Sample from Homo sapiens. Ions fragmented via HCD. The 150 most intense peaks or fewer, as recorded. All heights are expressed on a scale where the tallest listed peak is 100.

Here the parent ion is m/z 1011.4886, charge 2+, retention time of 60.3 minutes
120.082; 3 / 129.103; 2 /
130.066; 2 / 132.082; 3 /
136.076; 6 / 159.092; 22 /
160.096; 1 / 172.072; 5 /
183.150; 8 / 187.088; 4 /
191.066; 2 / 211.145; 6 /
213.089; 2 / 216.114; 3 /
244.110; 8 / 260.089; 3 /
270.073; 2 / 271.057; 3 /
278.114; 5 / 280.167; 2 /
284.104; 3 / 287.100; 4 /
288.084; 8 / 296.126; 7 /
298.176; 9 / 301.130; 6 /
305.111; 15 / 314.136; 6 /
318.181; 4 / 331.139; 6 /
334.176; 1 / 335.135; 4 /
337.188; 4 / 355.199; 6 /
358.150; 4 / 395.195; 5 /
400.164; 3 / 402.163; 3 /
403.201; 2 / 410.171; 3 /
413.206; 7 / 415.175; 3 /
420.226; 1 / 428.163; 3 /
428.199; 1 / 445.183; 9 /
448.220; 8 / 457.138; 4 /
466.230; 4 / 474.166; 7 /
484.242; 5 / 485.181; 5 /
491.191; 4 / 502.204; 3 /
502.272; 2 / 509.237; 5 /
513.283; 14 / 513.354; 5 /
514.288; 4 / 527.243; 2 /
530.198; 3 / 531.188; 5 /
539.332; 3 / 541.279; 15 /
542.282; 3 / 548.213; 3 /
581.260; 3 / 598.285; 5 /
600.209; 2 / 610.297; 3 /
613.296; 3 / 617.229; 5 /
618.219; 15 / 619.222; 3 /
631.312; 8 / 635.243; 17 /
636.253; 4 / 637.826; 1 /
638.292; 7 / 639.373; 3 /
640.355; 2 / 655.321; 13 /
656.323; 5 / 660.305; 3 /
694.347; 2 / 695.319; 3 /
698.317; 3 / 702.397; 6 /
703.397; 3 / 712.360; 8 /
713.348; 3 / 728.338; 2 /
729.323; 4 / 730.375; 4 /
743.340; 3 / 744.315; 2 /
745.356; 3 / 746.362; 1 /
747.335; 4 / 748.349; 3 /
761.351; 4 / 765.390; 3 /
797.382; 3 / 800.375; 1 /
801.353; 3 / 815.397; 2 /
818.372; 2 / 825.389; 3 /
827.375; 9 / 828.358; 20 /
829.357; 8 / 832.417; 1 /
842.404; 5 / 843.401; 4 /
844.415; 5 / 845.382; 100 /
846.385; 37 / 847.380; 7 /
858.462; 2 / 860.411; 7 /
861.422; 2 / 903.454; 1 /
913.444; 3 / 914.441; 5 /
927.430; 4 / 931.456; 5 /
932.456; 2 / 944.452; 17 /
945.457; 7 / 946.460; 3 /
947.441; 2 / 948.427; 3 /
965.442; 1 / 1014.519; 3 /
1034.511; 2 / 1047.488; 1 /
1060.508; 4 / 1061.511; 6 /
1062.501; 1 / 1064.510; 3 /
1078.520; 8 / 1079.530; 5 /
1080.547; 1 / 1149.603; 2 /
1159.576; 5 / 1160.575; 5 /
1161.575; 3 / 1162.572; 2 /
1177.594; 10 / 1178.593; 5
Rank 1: IGYNPDTVAFVPISGWNGD
Certainty: high
Modifications: none | Molecular formula: C93H132N22O29 | Monoisotopic mass: 2020.9531 Da | Precursor mass error: +4.7 ppm | Neutral mass: 2020.963 Da | Residues the ladder does not order: I1-Y3, P5-D6, P12-I13, G18-D19
Peak assignments: 120.08 is F immonium, 136.08 is Y immonium, 159.09 is W immonium, 160.10 is W immonium 13C, 172.07 is int. NG, 183.15 is int. PI-CO, 191.07 is y2, 211.15 is int. PI, 213.09 is int. PD, 216.11 is int. GW-CO, 244.11 is int. GW, 278.11 is int. YN, 280.17 is int. PIS-H2O, 287.10 is y3-H2O, 288.08 is y3-NH3, 296.13 is int. PDT-H2O, 298.18 is int. PIS, 301.13 is int. WN, 305.11 is y3, 314.14 is int. PDT, 318.18 is int. VAF, 331.14 is int. SGW, 334.18 is b3, 335.14 is int. GYN, 355.20 is int. PISG, 358.15 is int. GWN, 413.21 is int. PDTV, 415.18 is int. GWNG, 420.23 is a4, 445.18 is int. SGWN, 448.22 is b4, 474.17 is y4-NH3, 484.24 is int. PDTVA, 491.19 is y4, 530.20 is y5-H2O, 531.19 is y5-NH3, 541.28 is int. PISGW, 542.28 is int. PISGW 13C, 548.21 is y5, 617.23 is y6-H2O, 618.22 is y6-NH3, 619.22 is y6-NH3 13C, 631.31 is int. PDTVAF, 635.24 is y6, 655.32 is int. PISGWN, 656.32 is int. PISGWN 13C, 660.31 is b6, 743.34 is b7-H2O, 744.32 is b7-NH3, 761.35 is b7, 827.38 is y8-H2O, 828.36 is y8-NH3, 829.36 is y8-NH3 13C, 842.40 is b8-H2O, 843.40 is b8-H2O 13C, 845.38 is y8, 846.39 is y8 13C, 860.41 is b8, 861.42 is b8 13C, 913.44 is b9-H2O, 927.43 is y9-NH3, 931.46 is b9, 932.46 is b9 13C, 944.45 is y9, 945.46 is y9 13C, 946.46 is y9 13C2, 1060.51 is b10-H2O, 1078.52 is b10, 1079.53 is b10 13C, 1149.60 is a11, 1159.58 is b11-H2O, 1160.58 is b11-H2O 13C, 1161.58 is b11-H2O 13C2, 1162.57 is b11-H2O 13C3, 1177.59 is b11, 1178.59 is b11 13C